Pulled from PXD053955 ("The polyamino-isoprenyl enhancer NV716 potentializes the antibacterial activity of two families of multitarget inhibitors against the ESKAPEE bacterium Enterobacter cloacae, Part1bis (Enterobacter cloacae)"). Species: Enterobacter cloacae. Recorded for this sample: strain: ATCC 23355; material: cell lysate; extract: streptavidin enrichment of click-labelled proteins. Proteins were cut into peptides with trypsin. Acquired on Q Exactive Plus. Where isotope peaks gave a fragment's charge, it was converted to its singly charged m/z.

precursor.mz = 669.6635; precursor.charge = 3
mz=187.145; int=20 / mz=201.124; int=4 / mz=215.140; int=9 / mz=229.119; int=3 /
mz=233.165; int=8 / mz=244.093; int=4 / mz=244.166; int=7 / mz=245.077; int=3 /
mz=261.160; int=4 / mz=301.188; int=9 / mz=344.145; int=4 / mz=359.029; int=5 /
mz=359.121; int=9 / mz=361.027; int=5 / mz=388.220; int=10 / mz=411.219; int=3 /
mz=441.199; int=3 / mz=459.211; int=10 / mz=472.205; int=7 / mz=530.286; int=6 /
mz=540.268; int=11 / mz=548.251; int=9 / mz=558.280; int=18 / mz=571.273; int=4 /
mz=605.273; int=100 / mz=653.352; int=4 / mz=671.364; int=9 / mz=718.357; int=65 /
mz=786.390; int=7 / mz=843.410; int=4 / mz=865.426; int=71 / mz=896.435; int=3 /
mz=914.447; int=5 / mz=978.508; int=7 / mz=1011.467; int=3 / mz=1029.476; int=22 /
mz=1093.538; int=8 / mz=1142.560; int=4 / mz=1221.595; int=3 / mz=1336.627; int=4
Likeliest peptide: TLEDVIDGADIFLGC(cam)SGPK [0.99]
Mods: carbamidomethylation on C15
Calculated monoisotopic mass: 2005.9667 Da
Intensity explained: 95%
Peaks accounted for: 187.145 a2, 201.124 int ID-CO, 215.140 b2, 229.119 int ID, 233.165 int IF-CO, 244.093 int DGA, 244.166 y2, 245.077 int ED, 261.160 int IF, 301.188 y3, 344.145 int EDV, 359.121 int DGAD, 388.220 y4, 441.199 b4-H2O, 459.211 b4, 530.286 a5, 540.268 b5-H2O, 548.251 y5, 558.280 b5, 605.273 y6, 653.352 b6-H2O, 671.364 b6, 718.357 y7, 786.390 b7, 843.410 b8, 865.426 y8, 896.435 b9-H2O, 914.447 b9, 978.508 y9, 1011.467 b10-H2O, 1029.476 b10, 1093.538 y10, 1142.560 b11, 1221.595 y12, 1336.627 y13